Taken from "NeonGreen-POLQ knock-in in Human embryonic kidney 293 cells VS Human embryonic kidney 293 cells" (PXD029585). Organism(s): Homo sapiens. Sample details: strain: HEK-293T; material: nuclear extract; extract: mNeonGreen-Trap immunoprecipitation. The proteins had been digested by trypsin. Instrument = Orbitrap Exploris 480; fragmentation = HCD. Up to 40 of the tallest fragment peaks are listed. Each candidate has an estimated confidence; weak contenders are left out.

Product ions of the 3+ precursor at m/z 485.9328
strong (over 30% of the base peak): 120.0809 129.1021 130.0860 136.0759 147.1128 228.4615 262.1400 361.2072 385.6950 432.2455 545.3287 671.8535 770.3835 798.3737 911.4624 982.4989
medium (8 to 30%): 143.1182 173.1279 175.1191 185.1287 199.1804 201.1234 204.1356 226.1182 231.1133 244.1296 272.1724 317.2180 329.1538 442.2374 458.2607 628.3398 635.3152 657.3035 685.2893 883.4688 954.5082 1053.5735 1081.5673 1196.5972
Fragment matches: 129.1021 is y1-H2O | 130.0860 is y1-NH3 | 136.0759 is imm(Y) | 147.1128 is y1 | 173.1279 is a2 | 185.1287 is internal-LA | 201.1234 is b2 | 244.1296 is y2-H2O | 262.1400 is y2 | 361.2072 is y3 | 432.2455 is y4 | 545.3287 is y5 | 628.3398 is y10++ | 635.3152 is b5 | 671.8535 is y11++ | 770.3835 is a6 | 798.3737 is b6 | 883.4688 is a7 | 911.4624 is b7
Leading candidate: ISDRYYLLAVDK
Assignment confidence: 0.99
Other possibilities: none
Modified residues: none
Theoretical neutral mass: 1454.7769 Da
Backbone bonds with an ion: 9 of 11
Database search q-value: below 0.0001
Order not shown by the fragments: D3-Y5